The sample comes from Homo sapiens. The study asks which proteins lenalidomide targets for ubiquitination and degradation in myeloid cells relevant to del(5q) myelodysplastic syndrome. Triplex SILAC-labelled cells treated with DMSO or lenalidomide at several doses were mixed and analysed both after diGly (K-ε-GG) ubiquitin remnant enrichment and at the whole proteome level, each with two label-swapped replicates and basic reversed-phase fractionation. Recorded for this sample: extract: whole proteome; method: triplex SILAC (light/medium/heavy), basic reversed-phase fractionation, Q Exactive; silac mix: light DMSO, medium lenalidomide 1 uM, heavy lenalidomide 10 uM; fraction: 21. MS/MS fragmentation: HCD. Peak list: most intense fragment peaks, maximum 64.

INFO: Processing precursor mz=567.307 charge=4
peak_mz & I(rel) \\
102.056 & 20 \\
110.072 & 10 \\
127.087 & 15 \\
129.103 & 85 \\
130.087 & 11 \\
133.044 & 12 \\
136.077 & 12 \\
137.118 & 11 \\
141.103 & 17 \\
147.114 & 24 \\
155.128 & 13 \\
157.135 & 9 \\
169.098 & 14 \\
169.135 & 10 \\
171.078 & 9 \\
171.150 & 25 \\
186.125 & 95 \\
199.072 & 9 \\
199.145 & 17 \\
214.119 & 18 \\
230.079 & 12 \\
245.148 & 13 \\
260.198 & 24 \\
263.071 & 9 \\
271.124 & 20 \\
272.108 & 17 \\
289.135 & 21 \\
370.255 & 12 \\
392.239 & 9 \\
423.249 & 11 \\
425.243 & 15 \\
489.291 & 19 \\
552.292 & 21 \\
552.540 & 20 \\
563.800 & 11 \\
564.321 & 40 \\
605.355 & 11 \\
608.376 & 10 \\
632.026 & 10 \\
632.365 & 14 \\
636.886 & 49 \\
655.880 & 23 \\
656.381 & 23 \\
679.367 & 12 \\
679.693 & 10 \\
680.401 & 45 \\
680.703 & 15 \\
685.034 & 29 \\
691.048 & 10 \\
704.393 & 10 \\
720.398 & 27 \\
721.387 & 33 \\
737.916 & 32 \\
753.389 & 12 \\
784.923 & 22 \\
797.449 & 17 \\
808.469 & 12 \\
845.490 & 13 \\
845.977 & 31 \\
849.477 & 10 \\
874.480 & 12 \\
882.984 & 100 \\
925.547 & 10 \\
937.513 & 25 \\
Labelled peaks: 882.984 [y15++]; 186.125 [a2]; 129.103 [y1-H2O]; 685.034 [y17+++]; 720.398 [y12++]; 147.114 [y1]; 260.198 [y2]; 656.381 [y11++ 13C]; 655.880 [y11++]; 784.923 [y13++]; 102.056 [Imm-E]; 214.119 [b2]; 133.044 [Imm-C(cam)]; 130.087 [y1-NH3]; 605.355 [y10++]; 925.547 [y8]
Shortlist:
1. NVC[Carbamidomethyl]KPVEETQRPPTLQEIK [99%]
Mods: carbamidomethylation on C3; Formula: C97H164N28O32S; Theoretical neutral mass: 2265.1787 Da; Explained intensity: 40%; Bonds covered: 9 of 18; Protein: Ras association domain-containing protein 5 (RASSF5, Q8WWW0); Location: 194-212; Protein's organism: Homo sapiens; Residues the ladder does not order: N1-V2, C3-K4, P5-V6, Q10-R11, P12-E17